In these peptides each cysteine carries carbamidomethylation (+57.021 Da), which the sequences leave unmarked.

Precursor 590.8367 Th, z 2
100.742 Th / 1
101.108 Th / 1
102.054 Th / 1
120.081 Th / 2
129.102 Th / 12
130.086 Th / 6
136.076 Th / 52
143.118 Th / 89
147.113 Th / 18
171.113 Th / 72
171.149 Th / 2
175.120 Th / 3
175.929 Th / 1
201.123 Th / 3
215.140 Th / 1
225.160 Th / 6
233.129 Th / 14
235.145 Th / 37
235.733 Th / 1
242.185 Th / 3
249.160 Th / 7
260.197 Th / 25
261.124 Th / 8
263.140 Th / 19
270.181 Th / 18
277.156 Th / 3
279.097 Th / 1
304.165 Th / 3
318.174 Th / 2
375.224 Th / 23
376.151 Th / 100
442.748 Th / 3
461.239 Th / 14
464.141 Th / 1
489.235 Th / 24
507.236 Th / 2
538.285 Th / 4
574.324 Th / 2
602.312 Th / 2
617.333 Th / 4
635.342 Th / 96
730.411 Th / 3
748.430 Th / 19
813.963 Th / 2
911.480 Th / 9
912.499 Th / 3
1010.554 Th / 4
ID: AVVYLPYDLK
Confidence: high
Intensity explained: 93%; Cleavage: one end was not made by the enzyme; Stretches of unproven order: A1-V2
Annotation:
mz,ion
147.113,y(1)
260.197,y(2)
375.224,y(3)
538.285,y(4)
635.342,y(5)
318.174,y(5)²⁺
748.430,y(6)
911.480,y(7)
1010.554,y(8)
171.113,b(2)
270.181,b(3)
129.102,y(1)-H2O
130.086,y(1)-NH3
617.333,y(5)-H2O
730.411,y(6)-H2O
143.118,a(2)
242.185,a(3)
233.129,internal-PY-CO
235.145,internal-VY-CO
249.160,internal-YL-CO
261.124,internal-PY
263.140,internal-VY
277.156,internal-YL
279.097,internal-YD
376.151,internal-PYD
489.235,internal-LPYD
101.108,K immonium
136.076,Y immonium

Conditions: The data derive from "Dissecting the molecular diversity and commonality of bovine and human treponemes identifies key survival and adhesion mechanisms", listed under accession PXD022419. Sample details: material: cell pellet. Digest: trypsin. MS instrument: Q Exactive.